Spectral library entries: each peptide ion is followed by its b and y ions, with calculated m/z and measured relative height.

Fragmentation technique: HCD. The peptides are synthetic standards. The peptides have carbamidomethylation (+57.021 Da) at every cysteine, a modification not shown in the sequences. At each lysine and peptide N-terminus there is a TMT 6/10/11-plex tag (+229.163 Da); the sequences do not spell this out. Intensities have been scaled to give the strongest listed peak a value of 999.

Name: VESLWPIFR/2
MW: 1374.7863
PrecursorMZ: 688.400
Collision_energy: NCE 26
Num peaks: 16
175.119 829 y1
322.187 80 y2
329.239 649 b1
435.271 20 y3
458.281 500 b2
532.324 330 y4
545.313 140 b3
658.397 539 b4
718.404 260 y5
831.488 90 y6
844.477 999 b5
918.520 400 y7
941.529 20 b6
1047.562 450 y8
1054.613 280 b7
1201.682 270 b8

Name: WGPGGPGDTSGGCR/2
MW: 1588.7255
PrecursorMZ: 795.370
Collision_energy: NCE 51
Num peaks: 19
175.119 999 y1
335.150 140 y2
392.171 190 y3
416.250 649 b1
449.193 250 y4
473.271 529 b2
482.201 60 y10^2
536.225 310 y5
570.324 30 b3
627.345 230 b4
637.272 569 y6
684.367 380 b5
752.299 30 y7
809.321 70 y8
838.441 20 b7
906.373 40 y9
953.468 50 b8
963.395 20 y10
1020.416 30 y11

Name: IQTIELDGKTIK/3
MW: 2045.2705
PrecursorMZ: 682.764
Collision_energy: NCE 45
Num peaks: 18
343.254 999 b1
376.276 919 y1
471.313 859 b2
489.360 330 y2
502.847 509 y5^2
560.361 60 y6^2
572.361 669 b3
590.407 400 y3
616.903 50 y7^2
681.424 90 y8^2
685.445 310 b4
728.942 70 b9^2
814.487 619 b5
927.571 100 b6
1004.687 140 y5
1042.598 360 b7
1099.620 120 b8
1119.714 120 y6

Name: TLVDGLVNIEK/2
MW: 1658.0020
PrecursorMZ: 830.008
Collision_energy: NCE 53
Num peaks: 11
331.218 999 b1
376.276 230 y1
444.302 460 b2
505.318 90 y2
543.370 130 b3
618.402 20 y3
658.397 330 b4
715.419 240 b5
732.445 20 y4
828.503 50 b6
927.571 10 b7

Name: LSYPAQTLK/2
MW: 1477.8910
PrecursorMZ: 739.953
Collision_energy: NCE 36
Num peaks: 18
343.254 450 b1
376.276 470 y1
430.286 689 b2
443.782 50 y6^2
489.360 210 y2
525.313 30 y7^2
590.407 280 y3
593.350 619 b3
690.402 40 b4
718.466 160 y4
761.440 100 b5
789.503 100 y5
886.556 999 y6
889.498 140 b6
990.546 110 b7
1049.619 160 y7
1103.630 80 b8
1136.651 310 y8

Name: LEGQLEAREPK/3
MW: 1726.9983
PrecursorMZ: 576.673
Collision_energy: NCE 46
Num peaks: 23
237.168 70 y2^2
343.254 310 b1
376.276 390 y1
379.740 30 y4^2
415.258 310 y5^2
472.297 330 b2
473.328 999 y2
479.780 10 y6^2
529.318 280 b3
536.322 10 y7^2
563.825 90 b8^2
600.351 40 y8^2
602.371 110 y3
628.862 100 y9^2
657.377 809 b4
693.383 50 y10^2
770.461 220 b5
829.509 30 y5
899.504 180 b6
958.552 20 y6
970.541 60 b7
1256.716 20 y9
1385.759 10 y10

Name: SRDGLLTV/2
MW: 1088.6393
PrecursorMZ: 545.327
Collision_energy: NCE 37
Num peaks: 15
118.086 227 y1
219.134 999 y2
317.202 45 b1
323.180 272 b4^2
332.218 91 y3
379.722 636 b5^2
436.264 863 b6^2
473.303 272 b2
486.787 590 b7^2
502.324 91 y5
588.330 363 b3
645.352 45 b4
758.436 272 b5
871.520 272 b6
972.568 45 b7

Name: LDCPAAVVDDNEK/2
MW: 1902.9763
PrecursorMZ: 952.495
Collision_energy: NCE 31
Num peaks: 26
343.254 270 b1
376.276 360 y1
458.281 999 b2
505.318 100 y2
618.312 430 b3
619.361 559 y3
643.843 20 y10^2
715.365 50 b4
723.858 10 y11^2
734.388 430 y4
786.402 210 b5
849.415 240 y5
857.439 350 b6
948.484 310 y6
956.507 300 b7
1047.552 200 y7
1055.576 150 b8
1118.589 170 y8
1170.603 260 b9
1189.626 80 y9
1285.630 280 b10
1286.679 490 y10
1399.672 40 b11
1446.710 340 y11
1528.715 80 b12
1561.737 140 y12

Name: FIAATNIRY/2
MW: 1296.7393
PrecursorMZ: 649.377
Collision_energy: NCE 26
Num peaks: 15
182.081 30 y1
338.182 40 y2
377.239 450 b1
490.323 290 b2
558.840 999 b8^2
561.360 200 b3
565.309 20 y4
632.397 170 b4
666.357 40 y5
733.445 110 b5
737.394 110 y6
808.431 270 y7
847.488 210 b6
921.515 320 y8
960.572 110 b7

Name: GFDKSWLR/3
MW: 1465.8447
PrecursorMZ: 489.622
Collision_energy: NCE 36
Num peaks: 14
175.119 999 y1
287.192 40 b1
288.203 60 y2
434.260 70 b2
453.776 260 b4^2
459.790 649 y5^2
474.282 90 y3
497.292 859 b5^2
517.303 50 y6^2
549.287 509 b3
561.314 90 y4
590.332 849 b6^2
590.837 549 y7^2
646.874 609 b7^2